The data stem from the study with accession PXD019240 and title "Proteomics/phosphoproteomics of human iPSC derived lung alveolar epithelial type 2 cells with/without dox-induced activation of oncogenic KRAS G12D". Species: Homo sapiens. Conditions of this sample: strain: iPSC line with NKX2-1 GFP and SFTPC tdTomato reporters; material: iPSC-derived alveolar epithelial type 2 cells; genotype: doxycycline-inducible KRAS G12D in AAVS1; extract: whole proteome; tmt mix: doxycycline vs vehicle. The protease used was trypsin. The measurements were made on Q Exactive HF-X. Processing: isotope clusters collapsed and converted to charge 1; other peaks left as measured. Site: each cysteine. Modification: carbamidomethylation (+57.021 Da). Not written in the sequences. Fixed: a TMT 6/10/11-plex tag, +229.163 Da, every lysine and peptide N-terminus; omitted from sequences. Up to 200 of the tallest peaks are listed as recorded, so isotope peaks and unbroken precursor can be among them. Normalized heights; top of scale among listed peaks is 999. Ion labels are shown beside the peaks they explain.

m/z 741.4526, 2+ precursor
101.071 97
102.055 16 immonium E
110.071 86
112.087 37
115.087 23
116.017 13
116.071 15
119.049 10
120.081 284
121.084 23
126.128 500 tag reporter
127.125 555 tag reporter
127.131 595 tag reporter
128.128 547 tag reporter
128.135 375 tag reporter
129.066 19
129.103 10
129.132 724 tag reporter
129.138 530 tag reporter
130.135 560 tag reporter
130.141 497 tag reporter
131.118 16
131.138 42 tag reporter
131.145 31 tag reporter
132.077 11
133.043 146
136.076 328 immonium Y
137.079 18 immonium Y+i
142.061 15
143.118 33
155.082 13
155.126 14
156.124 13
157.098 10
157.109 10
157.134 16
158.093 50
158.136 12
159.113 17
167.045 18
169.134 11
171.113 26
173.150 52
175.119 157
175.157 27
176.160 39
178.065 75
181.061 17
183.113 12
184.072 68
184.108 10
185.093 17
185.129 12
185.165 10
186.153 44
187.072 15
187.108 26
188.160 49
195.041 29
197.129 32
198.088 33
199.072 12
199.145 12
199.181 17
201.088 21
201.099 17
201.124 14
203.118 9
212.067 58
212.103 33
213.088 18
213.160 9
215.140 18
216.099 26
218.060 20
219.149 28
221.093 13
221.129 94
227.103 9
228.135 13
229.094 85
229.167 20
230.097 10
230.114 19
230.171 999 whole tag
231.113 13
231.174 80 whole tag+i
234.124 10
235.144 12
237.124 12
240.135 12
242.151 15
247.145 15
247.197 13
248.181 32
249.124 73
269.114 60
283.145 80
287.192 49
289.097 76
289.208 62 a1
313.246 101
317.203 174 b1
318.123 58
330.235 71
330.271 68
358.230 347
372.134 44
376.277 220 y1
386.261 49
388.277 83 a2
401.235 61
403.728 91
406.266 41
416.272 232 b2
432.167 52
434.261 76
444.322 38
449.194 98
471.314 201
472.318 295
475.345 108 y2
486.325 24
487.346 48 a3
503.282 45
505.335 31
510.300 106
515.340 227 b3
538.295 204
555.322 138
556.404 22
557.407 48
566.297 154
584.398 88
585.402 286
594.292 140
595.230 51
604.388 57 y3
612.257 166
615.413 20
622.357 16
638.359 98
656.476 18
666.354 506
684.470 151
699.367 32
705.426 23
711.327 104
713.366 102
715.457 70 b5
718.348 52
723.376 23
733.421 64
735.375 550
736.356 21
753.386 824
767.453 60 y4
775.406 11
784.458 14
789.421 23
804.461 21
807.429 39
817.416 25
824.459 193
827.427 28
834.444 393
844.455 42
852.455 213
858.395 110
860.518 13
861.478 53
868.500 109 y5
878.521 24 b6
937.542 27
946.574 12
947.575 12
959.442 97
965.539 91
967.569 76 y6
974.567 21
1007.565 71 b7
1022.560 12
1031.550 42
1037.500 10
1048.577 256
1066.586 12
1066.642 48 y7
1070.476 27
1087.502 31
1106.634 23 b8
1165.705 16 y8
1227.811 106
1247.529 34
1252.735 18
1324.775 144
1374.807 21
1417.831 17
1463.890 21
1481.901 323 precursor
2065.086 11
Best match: SVVVTYEVK
Probability correct: 95%
Formula: C63[13C]8H118N12[15N]2O19 | Mass error: -0.0 ppm | Intensity explained: 44% | Backbone bonds with an ion: 8 of 8 | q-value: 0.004 | Protein: Adhesion G protein-coupled receptor F5 (ADGRF5, Q8IZF2) | Protein positions: 227-235 | Neutral mass: 1480.891 Da | Order taken from the database: none